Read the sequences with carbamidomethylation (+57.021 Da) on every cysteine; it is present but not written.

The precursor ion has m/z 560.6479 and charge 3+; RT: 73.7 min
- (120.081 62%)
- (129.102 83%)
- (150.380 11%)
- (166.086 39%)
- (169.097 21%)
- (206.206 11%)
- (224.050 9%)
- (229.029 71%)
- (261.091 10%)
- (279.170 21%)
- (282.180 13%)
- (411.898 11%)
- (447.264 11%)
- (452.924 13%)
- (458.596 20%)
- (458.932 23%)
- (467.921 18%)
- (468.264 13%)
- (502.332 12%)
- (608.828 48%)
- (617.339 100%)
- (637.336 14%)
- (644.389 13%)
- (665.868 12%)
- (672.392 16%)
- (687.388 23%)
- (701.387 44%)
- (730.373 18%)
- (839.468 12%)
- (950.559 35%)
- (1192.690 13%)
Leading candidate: KEMVELPLRHPALF
P(correct): 90%
Theoretical neutral mass: 1678.9229 Da
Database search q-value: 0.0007
Protein: Transitional endoplasmic reticulum ATPase (VCP, P55072)
Location: 217-230
Organism: Homo sapiens
Precursor neutral mass: 1678.922 Da
Stretches of unproven order: K1-V4, E5-L6, P7-H10
Identified fragments: y1 = 166.086, y2 = 279.170, y4 = 447.264, y8 = 950.559, y10 = 1192.690, b6 = 730.373, b10^2 = 617.339, b11^2 = 665.868, b12^2 = 701.387, b10-NH3^2 = 608.828, int. PA = 169.097, int. EM = 261.091, int. PAL = 282.180, int. PLRHPA = 672.392, Imm-F = 120.081

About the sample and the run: Organism: Homo sapiens. Conditions of this sample: material: frontal cortex; clinical group: Alzheimer's disease. The digest was prepared with Lys-N. Which instrument and fragmentation? Orbitrap Eclipse and HCD.